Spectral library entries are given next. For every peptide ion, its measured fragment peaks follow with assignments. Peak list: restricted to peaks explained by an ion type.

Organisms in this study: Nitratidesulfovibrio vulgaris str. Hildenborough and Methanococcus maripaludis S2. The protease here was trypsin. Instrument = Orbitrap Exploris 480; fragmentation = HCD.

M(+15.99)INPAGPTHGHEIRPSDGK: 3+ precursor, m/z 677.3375
BEGIN PEAKS
(110.072 : 5) immonium H
(129.103 : 11) y1-18
(197.129 : 5) b2-64
(204.135 : 6) y2
(226.119 : 5) int. PAG
(233.133 : 42) a2
(261.127 : 26) b2
(311.173 : 6) b3-64
(375.172 : 19) b3
(479.261 : 11) b5-64
(496.289 : 17) int. EIRP
(503.250 : 4) y5
(552.615 : 7) y16(3+)
(616.812 : 5) y11(2+)
(656.000 : 5) precursor-64(3+)
(715.864 : 9) y13(2+)
(744.374 : 29) y14(2+)
(772.429 : 4) y7
(779.893 : 11) y15(2+)
(819.415 : 10) y16-18(2+)
(828.419 : 100) y16(2+)
(876.438 : 4) y17-18(2+)
(876.929 : 13) y17-17(2+)
(885.442 : 54) y17(2+)
(901.471 : 4) y8
(941.993 : 5) y18(2+)
(1095.560 : 7) y10
END PEAKS
Assignment confidence: very strong